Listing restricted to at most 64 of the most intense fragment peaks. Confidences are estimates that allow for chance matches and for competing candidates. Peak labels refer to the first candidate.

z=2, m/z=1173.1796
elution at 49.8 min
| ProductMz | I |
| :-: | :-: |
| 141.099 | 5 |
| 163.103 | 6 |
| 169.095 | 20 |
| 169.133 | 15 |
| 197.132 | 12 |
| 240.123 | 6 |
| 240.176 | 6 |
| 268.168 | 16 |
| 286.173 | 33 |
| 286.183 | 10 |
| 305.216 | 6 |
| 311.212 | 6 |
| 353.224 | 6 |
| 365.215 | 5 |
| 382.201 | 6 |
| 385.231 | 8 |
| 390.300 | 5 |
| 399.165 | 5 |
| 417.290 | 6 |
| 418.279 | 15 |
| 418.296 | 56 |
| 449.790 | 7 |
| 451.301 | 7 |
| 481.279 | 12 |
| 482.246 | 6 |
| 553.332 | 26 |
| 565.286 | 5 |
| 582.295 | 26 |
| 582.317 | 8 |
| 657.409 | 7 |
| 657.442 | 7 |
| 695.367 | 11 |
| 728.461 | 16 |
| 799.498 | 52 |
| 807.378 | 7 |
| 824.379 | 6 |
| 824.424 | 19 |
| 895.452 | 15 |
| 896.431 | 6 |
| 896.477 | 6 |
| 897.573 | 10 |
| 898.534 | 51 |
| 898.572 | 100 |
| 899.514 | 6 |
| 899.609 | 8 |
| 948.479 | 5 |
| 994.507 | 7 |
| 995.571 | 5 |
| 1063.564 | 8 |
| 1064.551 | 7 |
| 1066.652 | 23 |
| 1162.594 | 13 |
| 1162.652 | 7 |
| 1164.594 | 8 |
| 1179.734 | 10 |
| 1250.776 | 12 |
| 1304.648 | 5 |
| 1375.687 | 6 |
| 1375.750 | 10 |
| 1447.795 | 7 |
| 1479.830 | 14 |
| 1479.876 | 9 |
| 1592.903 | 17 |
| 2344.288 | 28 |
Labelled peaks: y3 +PVA = 286.173, y6 +PAV = 553.332, y15 = 1447.795, b1 +(+304.21)-I = 418.296, b5 = 728.461, b6 +A = 799.498, b7 +V = 898.572, b9 +PA = 1066.652, b10 +L = 1179.734, b11 +A = 1250.776, b13 +ND = 1479.830, b14 +I = 1592.903, a1 = 390.300, int(PA) = 169.095, int(PAVP) = 365.215, int(PAAAAV) = 481.279
First choice: (+304.21)-IPAAAAVPALANDIEAPAVPVA
Assignment confidence: firm
Alternatives: nothing close
PTMs: an iTRAQ 8-plex tag on the N-terminus
Monoisotopic mass: 2344.3309 Da
Precursor mass error: +5.9 ppm
Intensity explained: 47%
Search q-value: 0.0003
Species: Arachis hypogaea
Precursor neutral mass: 2344.345 Da
Order taken from the database: P2-A5, P8-A9, N12-D13, E15-A16, P17-V19, P20-A22

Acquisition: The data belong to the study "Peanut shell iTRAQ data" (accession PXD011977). The material is from Arachis hypogaea. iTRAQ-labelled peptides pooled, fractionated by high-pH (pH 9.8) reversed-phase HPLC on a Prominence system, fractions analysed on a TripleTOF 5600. Sample details: run type: fraction series; material: shell; extract: high-pH reversed-phase peptide fraction; itraq channels: mixed treatment conditions. Enzyme: trypsin. The peptides were measured on TripleTOF 5600.